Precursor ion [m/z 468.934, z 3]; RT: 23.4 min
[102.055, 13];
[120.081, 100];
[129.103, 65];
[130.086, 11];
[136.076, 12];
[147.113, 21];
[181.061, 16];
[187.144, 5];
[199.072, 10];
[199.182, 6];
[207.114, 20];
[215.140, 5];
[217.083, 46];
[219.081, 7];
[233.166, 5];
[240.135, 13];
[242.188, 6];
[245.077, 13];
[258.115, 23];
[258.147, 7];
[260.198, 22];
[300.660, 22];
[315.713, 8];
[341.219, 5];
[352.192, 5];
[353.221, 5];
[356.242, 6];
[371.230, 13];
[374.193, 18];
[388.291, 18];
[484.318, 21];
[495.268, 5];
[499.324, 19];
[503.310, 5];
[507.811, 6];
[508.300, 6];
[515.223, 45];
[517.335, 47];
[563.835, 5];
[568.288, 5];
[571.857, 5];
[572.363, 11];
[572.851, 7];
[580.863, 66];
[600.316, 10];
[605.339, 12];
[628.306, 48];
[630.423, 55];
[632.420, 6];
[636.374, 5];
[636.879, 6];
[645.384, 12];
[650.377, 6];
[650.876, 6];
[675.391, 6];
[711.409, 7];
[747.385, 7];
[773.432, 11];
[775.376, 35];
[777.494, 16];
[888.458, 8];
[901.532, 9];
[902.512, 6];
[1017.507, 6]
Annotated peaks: 147.113 is y1+ +K, 260.198 is y2+ +L, 388.291 is y3+ +K, 517.335 is y4+ +E, 630.423 is y5+ +L, 315.713 is y5++, 777.494 is y6+ +F, 580.863 is y9++ +NRL, 645.384 is y10++ +E, 245.077 is b2+ +DE, 515.223 is b4+ +NR, 258.115 is b4++, 628.306 is b5+ +L, 775.376 is b6+ +F, 888.458 is b7+ +L, 1017.507 is b8+ +E, 129.103 is y1-H2O+, 130.086 is y1-NH3+, 242.188 is y2-H2O+, 499.324 is y4-H2O+, 571.857 is y9-H2O++, 636.374 is y10-H2O++, 636.879 is y10-NH3++, 217.083 is a2+, 600.316 is a5+, 747.385 is a6+, 240.135 is internal-EK-H2O, 258.147 is internal-EK, 353.221 is internal-LEK-H2O, 371.230 is internal-LEK, 484.318 is internal-LEKL, 102.055 is E immonium, 120.081 is F immonium
Sequence: DENRLFLEKLK
Confidence: 99%
Also possible: -
Modified residues: none
Monoisotopic mass: 1403.7773 Da
Bonds covered: 9 of 10
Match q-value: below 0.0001
Precursor neutral mass: 1403.780 Da
Residues whose order the peaks leave open: N3-R4

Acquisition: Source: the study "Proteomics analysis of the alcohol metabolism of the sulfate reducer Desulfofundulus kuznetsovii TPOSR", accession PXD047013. The sample analysed here came from Desulfofundulus sp. TPOSR. The sample: strain: TPOSR (DSM 110707); genome: GCF_011393055.1; material: cells; treatment: lactate (20 mM) as electron donor; time: mid-exponential phase. Peptides were produced with trypsin as the protease. How were the spectra acquired? On Orbitrap Exploris 480, using HCD.